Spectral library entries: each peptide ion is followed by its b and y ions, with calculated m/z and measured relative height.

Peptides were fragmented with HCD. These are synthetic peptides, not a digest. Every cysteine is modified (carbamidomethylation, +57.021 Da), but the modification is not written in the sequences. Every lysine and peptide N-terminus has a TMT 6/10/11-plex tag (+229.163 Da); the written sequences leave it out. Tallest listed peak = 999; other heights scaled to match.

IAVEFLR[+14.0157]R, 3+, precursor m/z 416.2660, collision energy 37
173.121 = 10 y2++
175.119 = 659 y1+
229.664 = 40 y3++
303.198 = 460 y4++
343.254 = 370 b1+
345.236 = 30 y2+
367.719 = 40 y5++
414.291 = 999 b2+
417.253 = 60 y6++
452.772 = 280 y7++
458.320 = 30 y3+
513.360 = 500 b3+
605.388 = 50 y4+
642.402 = 380 b4+
734.431 = 40 y5+
789.471 = 100 b5+
833.499 = 20 y6+
902.555 = 20 b6+
904.536 = 50 y7+

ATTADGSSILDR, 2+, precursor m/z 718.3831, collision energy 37
175.119 = 999 y1+
290.146 = 60 y2+
301.207 = 360 b1+
345.693 = 20 y6++
374.203 = 10 y7++
402.255 = 160 b2+
503.303 = 130 b3+
516.314 = 40 y4+
574.340 = 120 b4+
603.346 = 30 y5+
689.367 = 490 b5+
690.378 = 160 y6+
746.388 = 90 b6+
747.400 = 799 y7+
833.420 = 120 b7+
862.427 = 70 y8+
920.452 = 270 b8+
933.464 = 80 y9+
1033.536 = 80 b9+
1034.511 = 120 y10+
1135.559 = 150 y11+
1146.620 = 30 b10+
1261.647 = 180 b11+

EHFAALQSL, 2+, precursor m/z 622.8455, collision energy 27
132.102 = 50 y1+
219.134 = 140 y2+
347.193 = 160 y3+
357.692 = 190 b4++
359.213 = 10 b1+
393.211 = 919 b5++
449.753 = 440 b6++
460.277 = 40 y4+
496.272 = 70 b2+
513.782 = 999 b7++
531.314 = 20 y5+
557.298 = 420 b8++
643.340 = 70 b3+
714.377 = 150 b4+
785.414 = 260 b5+
898.498 = 320 b6+
1026.557 = 60 b7+

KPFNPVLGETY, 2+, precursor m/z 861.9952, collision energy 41
182.081 = 176 y1+
283.129 = 147 y2+
521.826 = 999 b5++
571.360 = 558 b6++
587.428 = 970 b1+
627.902 = 118 b7++
656.413 = 88 b8++
684.481 = 29 b2+
831.549 = 88 b3+
945.592 = 646 b4+
1042.645 = 59 b5+
1141.713 = 59 b6+